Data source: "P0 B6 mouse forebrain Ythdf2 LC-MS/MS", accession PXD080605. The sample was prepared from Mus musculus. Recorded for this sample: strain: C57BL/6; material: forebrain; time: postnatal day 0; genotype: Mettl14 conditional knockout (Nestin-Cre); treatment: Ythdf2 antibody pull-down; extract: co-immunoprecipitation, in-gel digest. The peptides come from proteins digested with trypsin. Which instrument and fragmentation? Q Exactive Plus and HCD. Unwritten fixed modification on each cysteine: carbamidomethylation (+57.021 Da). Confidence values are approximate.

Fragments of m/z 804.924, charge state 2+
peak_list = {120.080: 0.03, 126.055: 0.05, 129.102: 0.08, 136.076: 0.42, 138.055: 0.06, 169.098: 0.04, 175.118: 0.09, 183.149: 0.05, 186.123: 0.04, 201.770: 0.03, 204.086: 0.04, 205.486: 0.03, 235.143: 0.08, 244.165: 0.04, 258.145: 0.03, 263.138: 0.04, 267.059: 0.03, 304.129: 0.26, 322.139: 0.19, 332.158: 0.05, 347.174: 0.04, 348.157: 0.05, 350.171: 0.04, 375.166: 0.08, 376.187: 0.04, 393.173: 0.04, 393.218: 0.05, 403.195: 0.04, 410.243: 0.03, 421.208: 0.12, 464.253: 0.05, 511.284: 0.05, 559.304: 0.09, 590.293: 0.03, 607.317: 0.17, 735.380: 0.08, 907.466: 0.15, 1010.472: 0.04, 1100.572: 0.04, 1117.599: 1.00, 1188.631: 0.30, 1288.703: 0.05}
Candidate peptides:
1) ASYVAPLTAQPATYR [0.99]
Cleavages seen: 7 of 14 | Neutral mass: 1607.833 Da
Annotated peaks: 1117.599 [y10], 136.076 [Y immonium], 1188.631 [y11], 304.129 [b3-H2O], 322.139 [b3], 607.317 [y5], 907.466 [y8], 421.208 [b4], 175.118 [y1], 559.304 [y10++], 735.380 [y6], 235.143 [YV-CO internal], 332.158 [SYV-H2O internal], 511.284 [PLTAQ internal], 1100.572 [y10-NH3], 169.098 [AP internal], 403.195 [b4-H2O], 263.138 [YV internal], 350.171 [SYV internal], 590.293 [y5-NH3]